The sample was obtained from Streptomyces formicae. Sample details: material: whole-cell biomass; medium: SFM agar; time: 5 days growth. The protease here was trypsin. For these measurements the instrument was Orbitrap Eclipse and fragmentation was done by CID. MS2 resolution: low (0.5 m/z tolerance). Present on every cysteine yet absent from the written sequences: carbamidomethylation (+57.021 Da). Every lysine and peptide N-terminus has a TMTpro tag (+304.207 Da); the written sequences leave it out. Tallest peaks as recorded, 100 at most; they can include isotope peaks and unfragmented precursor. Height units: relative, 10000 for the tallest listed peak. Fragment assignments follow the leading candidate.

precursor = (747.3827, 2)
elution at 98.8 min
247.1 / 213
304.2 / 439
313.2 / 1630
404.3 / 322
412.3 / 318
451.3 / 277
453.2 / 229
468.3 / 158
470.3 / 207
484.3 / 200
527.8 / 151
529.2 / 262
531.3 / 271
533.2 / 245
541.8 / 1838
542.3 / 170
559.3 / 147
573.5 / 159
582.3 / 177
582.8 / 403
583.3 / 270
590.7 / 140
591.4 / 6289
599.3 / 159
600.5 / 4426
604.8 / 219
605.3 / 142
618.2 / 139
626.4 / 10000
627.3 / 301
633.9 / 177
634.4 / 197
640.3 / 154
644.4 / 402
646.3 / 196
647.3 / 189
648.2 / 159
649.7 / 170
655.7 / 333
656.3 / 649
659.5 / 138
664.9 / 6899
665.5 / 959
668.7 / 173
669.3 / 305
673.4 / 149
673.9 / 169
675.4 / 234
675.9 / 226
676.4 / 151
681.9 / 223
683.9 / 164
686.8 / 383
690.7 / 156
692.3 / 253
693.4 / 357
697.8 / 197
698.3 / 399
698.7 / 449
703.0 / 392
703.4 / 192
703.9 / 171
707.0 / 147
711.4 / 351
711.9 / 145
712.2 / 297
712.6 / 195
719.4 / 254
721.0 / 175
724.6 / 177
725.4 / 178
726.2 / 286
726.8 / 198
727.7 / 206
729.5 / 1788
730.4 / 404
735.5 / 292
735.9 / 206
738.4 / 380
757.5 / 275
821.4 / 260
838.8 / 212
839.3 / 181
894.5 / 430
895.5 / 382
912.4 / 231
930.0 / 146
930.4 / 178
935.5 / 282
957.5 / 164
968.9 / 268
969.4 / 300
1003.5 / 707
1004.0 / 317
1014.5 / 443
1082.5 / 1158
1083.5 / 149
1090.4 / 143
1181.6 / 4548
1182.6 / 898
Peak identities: y2 +FF at 313.2 | y3 +V at 412.3 | y8 at 1003.5 | b1 +V at 404.3 | b4 +SSD at 693.4 | b5 +Q at 821.4 | b6 +N at 935.5 | b7 +F at 1082.5 | b8 +V at 1181.6 | y5-NH3 at 656.3 | b4-H2O at 675.4 | a4 at 665.5 | b7 M+1 at 1083.5 | b8 M+1 at 1182.6
Peptide: VSSDQNFVFF [90%]
PTMs: only the fixed ones; Calculated mass: 1492.7523 Da; Precursor error: -1.0 ppm; Cleavages seen: 7 of 9; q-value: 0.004; Protein match: Tellurium resistance protein TerD (KY5_2444c, A0A291Q782); Residues: 54-63; Protein's organism: Streptomyces formicae; Peptide ends: one end was not made by the enzyme